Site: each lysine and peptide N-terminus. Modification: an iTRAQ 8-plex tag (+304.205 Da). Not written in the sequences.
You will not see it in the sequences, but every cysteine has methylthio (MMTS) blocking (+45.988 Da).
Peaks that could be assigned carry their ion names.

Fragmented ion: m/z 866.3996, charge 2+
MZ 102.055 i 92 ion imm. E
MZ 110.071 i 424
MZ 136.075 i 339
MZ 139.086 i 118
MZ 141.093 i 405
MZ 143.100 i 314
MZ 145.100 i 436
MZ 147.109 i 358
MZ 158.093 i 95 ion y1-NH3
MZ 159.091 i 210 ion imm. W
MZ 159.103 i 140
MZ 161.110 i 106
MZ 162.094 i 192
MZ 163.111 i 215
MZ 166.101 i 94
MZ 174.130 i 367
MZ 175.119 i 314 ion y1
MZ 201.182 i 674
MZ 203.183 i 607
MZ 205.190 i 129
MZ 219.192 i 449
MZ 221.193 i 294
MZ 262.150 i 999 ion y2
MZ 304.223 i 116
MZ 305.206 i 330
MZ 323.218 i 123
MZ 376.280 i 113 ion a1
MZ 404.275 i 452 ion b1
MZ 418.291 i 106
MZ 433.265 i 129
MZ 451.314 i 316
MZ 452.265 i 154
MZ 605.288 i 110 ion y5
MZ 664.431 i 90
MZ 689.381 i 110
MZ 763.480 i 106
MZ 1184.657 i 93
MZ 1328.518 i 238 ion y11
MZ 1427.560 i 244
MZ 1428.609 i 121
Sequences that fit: {"VCTWTGEVEDSR": "75%"}
Measured neutral mass: 1730.785 Da

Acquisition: Taxon: Trichinella pseudospiralis. Recorded for this sample: material: excretory-secretory products of muscle larvae; time: muscle larva stage; isolates mixed: USA, Australia, Russia (2 channels each). Digestion enzyme: trypsin. The instrument was Q Exactive.